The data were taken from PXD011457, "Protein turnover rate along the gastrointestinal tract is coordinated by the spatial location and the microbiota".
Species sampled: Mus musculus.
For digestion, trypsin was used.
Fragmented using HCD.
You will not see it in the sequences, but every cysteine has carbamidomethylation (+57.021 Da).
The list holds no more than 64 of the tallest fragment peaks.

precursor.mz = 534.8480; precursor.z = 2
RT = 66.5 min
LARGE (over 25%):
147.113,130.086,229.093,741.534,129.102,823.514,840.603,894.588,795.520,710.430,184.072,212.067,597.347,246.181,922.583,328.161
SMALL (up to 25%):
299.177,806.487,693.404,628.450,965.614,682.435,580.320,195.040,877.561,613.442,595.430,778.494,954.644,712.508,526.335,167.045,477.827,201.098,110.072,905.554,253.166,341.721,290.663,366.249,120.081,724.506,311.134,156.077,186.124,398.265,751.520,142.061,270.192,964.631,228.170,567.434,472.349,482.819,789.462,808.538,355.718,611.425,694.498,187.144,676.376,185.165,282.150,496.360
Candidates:
#1 NNVIRLLVK	very high
Formula: C48H89N15O12 | Calculated monoisotopic mass: 1067.6815 Da | Precursor error: -0.1 ppm | Protein: Carbamoyl-phosphate synthase [ammonia], mitochondrial (Cps1, Q8C196) | Residues: 229-237 | Species: Mus musculus | Neutral mass: 1067.681 Da | Stretches of unproven order: none
Explained peaks: 147.113 [y1], 130.086 [y1-NH3], 229.093 [b2], 741.534 [y6], 129.102 [y1-H2O], 823.514 [b7], 840.603 [y7], 894.588 [a8], 795.520 [a7], 710.430 [b6], 212.067 [b2-NH3], 597.347 [b5], 246.181 [y2], 922.583 [b8], 328.161 [b3], 299.177 [b5++], 806.487 [b7-NH3], 693.404 [b6-NH3], 628.450 [y5], 682.435 [a6], 580.320 [b5-NH3], 954.644 [y8], 526.335 [precursor-NH3++], 477.827 [y8++], 201.098 [a2], 905.554 [b8-NH3], 290.663 [b5-NH3++], 724.506 [y6-NH3], 311.134 [b3-NH3], 270.192 [internal IR], 228.170 [y2-H2O], 472.349 [y4], 355.718 [b6++], 611.425 [y5-NH3], 496.360 [internal IRLL]